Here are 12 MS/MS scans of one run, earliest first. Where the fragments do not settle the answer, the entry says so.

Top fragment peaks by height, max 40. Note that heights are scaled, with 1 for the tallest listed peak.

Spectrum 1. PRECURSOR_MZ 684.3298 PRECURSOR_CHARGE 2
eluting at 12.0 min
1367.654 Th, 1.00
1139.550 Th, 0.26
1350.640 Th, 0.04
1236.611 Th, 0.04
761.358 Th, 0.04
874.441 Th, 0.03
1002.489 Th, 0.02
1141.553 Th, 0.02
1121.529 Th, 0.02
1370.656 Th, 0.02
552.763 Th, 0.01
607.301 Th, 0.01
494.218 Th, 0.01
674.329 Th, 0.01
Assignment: MPHQLSGGEQQR (very strong)
Ion assignments: 1367.654 = precursor; 1139.550 = y10; 1236.611 = y11; 761.358 = y7; 874.441 = y8; 1002.489 = y9; 1121.529 = y10-H2O; 607.301 = b5; 494.218 = b4; 674.329 = y6

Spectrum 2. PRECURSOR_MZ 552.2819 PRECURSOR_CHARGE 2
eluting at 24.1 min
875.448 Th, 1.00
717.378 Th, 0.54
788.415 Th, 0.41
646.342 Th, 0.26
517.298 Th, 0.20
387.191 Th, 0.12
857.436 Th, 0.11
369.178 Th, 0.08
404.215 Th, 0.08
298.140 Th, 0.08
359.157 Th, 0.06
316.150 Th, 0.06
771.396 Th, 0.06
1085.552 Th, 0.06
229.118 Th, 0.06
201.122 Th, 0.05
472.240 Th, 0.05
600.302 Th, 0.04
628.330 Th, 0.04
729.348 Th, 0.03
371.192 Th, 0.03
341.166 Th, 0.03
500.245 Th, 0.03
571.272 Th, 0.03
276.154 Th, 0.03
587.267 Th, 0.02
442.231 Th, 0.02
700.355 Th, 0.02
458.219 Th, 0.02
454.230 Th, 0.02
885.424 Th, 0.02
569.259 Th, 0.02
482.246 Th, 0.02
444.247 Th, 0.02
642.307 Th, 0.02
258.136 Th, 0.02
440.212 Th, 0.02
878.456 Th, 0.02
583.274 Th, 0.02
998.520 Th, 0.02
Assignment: DLSAAELQEK (very strong)
Ion assignments: 875.448 = y8; 717.378 = y6; 788.415 = y7; 646.342 = y5; 517.298 = y4; 387.191 = b4; 857.436 = y8-H2O; 369.178 = b4-H2O; 404.215 = y3; 298.140 = b3-H2O; 359.157 = int SAAE; 316.150 = b3; 771.396 = y7-NH3; 229.118 = b2; 201.122 = a2; 628.330 = y5-H2O; 371.192 = int ELQ; 276.154 = y2; 587.267 = b6; 442.231 = int AELQ; 700.355 = b7; 569.259 = b6-H2O; 440.212 = b5-H2O

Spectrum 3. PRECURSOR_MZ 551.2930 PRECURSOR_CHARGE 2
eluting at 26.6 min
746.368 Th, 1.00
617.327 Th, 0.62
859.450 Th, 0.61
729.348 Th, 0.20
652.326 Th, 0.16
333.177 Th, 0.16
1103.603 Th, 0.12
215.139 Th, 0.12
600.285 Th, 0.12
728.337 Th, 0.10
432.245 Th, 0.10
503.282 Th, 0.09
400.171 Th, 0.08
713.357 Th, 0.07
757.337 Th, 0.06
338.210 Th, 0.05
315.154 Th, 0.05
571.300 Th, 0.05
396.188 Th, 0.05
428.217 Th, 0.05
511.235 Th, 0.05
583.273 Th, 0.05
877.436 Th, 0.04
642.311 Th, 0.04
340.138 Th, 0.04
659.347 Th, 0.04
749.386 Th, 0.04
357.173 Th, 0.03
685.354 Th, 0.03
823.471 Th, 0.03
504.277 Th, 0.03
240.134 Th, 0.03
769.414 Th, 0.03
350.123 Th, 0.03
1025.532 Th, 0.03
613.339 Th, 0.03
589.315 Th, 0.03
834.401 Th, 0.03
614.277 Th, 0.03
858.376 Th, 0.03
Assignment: ELLENAVDAK (very strong)
Ion assignments: 746.368 = y7; 617.327 = y6; 859.450 = y8; 729.348 = y7-NH3; 652.326 = b6-H2O; 333.177 = y3; 215.139 = a2; 432.245 = y4; 503.282 = y5; 338.210 = b3-H2O; 428.217 = int LENA; 769.414 = b7

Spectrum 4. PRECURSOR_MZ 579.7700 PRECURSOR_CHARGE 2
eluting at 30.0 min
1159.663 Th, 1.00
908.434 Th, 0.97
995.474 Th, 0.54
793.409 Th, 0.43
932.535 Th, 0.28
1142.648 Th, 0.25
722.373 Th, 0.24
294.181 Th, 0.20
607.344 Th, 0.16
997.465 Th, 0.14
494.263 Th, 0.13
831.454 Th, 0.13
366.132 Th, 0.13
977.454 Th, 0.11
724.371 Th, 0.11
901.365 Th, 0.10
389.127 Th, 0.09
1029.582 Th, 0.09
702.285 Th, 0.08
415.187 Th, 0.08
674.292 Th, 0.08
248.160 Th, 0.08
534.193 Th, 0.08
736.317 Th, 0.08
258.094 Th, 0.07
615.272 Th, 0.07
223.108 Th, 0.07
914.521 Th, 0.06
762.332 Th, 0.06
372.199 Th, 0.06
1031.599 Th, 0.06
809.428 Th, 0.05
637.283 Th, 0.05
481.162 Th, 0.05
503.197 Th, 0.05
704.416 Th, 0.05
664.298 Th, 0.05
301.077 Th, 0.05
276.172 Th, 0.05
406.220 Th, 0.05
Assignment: YSDADLAEFK (very strong)
Ion assignments: 908.434 = y8; 995.474 = y9; 793.409 = y7; 722.373 = y6; 294.181 = y2; 607.344 = y5; 494.263 = y4; 366.132 = b3; 977.454 = y9-H2O; 534.193 = b5-H2O; 736.317 = b7; 223.108 = a2; 276.172 = y2-H2O

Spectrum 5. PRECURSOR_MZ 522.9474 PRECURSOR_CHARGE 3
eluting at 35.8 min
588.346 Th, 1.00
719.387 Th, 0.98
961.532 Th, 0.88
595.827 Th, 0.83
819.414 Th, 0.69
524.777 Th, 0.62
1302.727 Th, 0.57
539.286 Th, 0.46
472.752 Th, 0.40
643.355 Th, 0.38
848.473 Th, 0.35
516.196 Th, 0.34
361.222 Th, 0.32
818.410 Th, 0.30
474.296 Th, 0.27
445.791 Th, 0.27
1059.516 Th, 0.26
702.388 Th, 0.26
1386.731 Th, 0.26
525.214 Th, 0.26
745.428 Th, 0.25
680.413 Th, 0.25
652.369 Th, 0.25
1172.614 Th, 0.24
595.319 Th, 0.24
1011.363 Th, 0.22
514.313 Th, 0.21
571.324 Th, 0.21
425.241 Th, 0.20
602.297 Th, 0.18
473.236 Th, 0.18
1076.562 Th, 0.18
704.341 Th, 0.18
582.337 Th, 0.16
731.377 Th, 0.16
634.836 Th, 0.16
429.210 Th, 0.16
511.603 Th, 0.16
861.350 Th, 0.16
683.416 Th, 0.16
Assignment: YTLLDNKMNISVR (very strong)
Ion assignments: 588.346 = y5; 719.387 = y6; 961.532 = y8; 1302.727 = y11; 472.752 = y8-NH3^2; 643.355 = y11-NH3^2; 361.222 = y3; 474.296 = y4; 1059.516 = y9-NH3; 702.388 = y12^2; 1386.731 = y12-NH3; 1172.614 = y10-NH3; 595.319 = y10^2; 571.324 = y5-NH3; 1076.562 = y9

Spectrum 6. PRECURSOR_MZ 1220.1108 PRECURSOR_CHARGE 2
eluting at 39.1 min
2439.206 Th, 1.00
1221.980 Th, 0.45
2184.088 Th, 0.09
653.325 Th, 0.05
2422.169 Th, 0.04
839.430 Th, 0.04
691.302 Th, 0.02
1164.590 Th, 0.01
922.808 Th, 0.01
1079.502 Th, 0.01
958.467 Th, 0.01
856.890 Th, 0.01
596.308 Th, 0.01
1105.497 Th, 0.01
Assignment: LQNDGYQLNEVQVVSVGYGTQK (weak)
Ion assignments: 2439.206 = precursor; 653.325 = y6; 839.430 = y8; 691.302 = b6; 596.308 = y5

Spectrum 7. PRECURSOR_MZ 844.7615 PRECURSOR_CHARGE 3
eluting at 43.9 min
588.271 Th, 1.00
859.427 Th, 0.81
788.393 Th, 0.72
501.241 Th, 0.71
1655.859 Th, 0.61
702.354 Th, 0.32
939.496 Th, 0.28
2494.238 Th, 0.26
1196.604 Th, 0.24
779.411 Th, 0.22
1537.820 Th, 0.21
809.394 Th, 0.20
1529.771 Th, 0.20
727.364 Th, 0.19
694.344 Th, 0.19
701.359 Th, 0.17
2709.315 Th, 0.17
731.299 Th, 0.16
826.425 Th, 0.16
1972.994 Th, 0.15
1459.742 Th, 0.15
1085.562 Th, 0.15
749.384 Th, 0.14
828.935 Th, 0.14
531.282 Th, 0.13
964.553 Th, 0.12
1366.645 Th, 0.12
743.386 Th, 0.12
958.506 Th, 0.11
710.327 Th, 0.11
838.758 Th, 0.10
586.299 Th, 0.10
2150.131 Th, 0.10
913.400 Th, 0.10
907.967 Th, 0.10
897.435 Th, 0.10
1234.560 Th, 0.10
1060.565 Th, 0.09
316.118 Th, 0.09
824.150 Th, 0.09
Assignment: LLDEANAVLSTSSTATVASLSPNDR (strong)
Ion assignments: 588.271 = y5; 859.427 = y8; 788.393 = y7; 501.241 = y4; 1655.859 = b17-H2O; 939.496 = b9; 1196.604 = b12-H2O; 809.394 = b8-NH3; 727.364 = b7; 694.344 = y14-H2O^2; 701.359 = y6; 826.425 = b8; 1972.994 = y20-H2O; 958.506 = y9; 710.327 = b7-NH3; 838.758 = precursor-H2O^3

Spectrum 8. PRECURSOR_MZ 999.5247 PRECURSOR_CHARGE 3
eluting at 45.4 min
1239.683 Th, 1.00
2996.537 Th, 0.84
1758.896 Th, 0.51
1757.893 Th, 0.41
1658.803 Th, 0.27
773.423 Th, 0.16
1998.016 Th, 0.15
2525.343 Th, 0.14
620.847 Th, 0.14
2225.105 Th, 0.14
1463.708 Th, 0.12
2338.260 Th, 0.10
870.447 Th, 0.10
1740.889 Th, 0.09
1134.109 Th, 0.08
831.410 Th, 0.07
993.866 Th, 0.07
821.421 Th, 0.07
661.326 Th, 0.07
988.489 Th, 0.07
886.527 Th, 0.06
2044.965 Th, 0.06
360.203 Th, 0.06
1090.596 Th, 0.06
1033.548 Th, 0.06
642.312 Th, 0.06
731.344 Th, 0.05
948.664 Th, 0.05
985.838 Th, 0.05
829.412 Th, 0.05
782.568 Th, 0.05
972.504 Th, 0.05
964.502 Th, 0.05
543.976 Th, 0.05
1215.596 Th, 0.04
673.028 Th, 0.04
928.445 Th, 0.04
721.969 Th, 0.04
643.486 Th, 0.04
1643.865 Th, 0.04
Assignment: ESVTGSVASIGGKELNEVPAANITQALQGR (strong)
Ion assignments: 1239.683 = y12; 2996.537 = precursor; 1758.896 = b18 isotope; 1757.893 = b18; 1658.803 = b17; 773.423 = y7; 870.447 = b18-H2O^2; 1740.889 = b18-NH3; 993.866 = precursor-NH3^3; 988.489 = b11; 886.527 = y8; 360.203 = y3; 1033.548 = y20^2; 642.312 = b7-H2O; 731.344 = b8

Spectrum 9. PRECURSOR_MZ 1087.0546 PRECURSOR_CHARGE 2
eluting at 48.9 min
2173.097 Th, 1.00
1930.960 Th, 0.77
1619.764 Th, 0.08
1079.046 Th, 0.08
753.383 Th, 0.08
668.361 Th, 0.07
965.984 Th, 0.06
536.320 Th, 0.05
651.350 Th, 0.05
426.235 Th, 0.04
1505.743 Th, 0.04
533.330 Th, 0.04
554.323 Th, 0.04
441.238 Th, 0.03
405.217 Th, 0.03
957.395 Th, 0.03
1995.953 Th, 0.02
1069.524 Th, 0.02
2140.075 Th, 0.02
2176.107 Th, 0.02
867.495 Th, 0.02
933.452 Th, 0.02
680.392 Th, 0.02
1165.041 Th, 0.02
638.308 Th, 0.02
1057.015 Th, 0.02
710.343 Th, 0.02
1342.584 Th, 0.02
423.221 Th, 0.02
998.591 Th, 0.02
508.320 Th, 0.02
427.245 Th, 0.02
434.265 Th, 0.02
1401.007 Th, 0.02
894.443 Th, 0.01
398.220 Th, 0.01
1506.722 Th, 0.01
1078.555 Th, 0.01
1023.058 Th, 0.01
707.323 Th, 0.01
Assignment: EIPTINPDANGNAWFVSSIK (strong)
Ion assignments: 2173.097 = precursor; 1930.960 = y18; 1619.764 = y15; 753.383 = y14^2; 668.361 = b6; 965.984 = y18^2; 426.235 = int PTIN; 1505.743 = y14; 533.330 = y5; 554.323 = b5; 441.238 = b4; 933.452 = b9-H2O; 680.392 = y6; 423.221 = b4-H2O; 434.265 = y4; 1078.555 = precursor-NH3^2

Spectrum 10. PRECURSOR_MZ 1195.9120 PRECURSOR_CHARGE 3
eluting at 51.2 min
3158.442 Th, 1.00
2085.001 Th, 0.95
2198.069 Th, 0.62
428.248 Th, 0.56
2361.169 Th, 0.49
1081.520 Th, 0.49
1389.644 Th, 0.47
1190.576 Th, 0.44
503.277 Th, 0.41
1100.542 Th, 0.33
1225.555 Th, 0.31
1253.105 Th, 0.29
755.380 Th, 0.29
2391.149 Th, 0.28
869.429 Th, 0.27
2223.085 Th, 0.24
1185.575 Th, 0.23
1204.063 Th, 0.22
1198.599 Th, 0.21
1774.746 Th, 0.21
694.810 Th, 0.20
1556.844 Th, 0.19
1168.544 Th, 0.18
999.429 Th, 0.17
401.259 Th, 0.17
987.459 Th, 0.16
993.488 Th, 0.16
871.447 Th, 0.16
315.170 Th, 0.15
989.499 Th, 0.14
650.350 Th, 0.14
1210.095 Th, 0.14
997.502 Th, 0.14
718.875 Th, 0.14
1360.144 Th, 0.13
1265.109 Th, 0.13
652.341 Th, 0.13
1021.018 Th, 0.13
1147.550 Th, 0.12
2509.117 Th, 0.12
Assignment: LSGAVPETNPLTNAAFNNC(cam)IIYGSSTNEFNLEK (strong)
Ion assignments: 3158.442 = y28; 2085.001 = b20; 2198.069 = b21; 428.248 = b5; 2361.169 = b22; 1081.520 = y9; 503.277 = y4; 1225.555 = y11; 755.380 = b8; 869.429 = b9; 694.810 = y12^2; 1168.544 = y10; 650.350 = y5

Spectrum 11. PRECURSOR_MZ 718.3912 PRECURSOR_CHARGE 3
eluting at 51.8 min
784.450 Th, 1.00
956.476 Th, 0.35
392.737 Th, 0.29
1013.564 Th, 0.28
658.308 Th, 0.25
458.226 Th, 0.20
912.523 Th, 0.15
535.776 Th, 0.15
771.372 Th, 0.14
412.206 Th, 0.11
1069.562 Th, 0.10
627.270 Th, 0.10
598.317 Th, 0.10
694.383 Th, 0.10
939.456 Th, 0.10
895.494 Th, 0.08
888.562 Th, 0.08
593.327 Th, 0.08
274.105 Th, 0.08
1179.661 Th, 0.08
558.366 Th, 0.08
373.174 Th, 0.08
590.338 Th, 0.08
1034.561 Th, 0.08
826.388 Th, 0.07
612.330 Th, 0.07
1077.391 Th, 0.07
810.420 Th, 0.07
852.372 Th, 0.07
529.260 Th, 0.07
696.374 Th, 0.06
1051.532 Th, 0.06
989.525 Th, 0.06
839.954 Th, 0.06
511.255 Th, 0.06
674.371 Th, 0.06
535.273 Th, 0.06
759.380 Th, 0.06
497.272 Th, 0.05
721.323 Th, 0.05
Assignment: TGDALAELGQLATQPEANIIK (very strong)
Ion assignments: 784.450 = y7; 956.476 = b10; 392.737 = y7^2; 1013.564 = y9; 658.308 = b7; 458.226 = b5; 912.523 = y8; 1069.562 = b11; 939.456 = b10-NH3; 895.494 = y8-NH3; 274.105 = b3; 1179.661 = y11-H2O; 558.366 = y5; 590.338 = y11-H2O^2; 529.260 = b6; 1051.532 = b11-H2O; 989.525 = y19-NH3^2; 839.954 = y16-NH3^2; 511.255 = b6-H2O

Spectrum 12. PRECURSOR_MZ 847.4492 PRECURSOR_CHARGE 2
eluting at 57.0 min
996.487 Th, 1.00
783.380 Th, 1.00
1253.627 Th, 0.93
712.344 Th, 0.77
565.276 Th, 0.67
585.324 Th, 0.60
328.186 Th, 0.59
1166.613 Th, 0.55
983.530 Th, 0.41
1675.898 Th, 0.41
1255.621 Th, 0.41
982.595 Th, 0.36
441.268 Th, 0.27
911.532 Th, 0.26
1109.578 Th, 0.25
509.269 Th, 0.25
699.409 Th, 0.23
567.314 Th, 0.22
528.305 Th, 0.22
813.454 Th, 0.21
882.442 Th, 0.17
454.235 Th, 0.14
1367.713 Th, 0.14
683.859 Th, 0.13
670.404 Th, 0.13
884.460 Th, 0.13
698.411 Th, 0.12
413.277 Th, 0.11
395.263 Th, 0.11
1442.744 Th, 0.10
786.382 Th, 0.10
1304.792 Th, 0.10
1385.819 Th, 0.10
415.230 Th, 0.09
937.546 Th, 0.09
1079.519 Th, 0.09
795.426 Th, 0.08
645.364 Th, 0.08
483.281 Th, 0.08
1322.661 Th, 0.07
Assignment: LDVLSGLNVAFGGEFR (very strong)
Ion assignments: 996.487 = y9; 783.380 = y7; 1253.627 = y12; 712.344 = y6; 565.276 = y5; 585.324 = b6; 328.186 = b3; 1166.613 = y11; 441.268 = b4; 911.532 = b9; 1109.578 = y10; 567.314 = b6-H2O; 528.305 = b5; 882.442 = y8; 683.859 = y13^2; 698.411 = b7; 413.277 = a4; 795.426 = b8-NH3

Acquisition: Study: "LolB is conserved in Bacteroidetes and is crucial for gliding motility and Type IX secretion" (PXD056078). The specimen is from Flavobacterium johnsoniae. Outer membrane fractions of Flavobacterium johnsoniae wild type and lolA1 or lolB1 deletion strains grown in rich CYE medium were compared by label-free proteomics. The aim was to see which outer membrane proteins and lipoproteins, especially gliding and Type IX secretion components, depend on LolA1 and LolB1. The sample was digested using trypsin. Spectrometer: timsTOF Pro.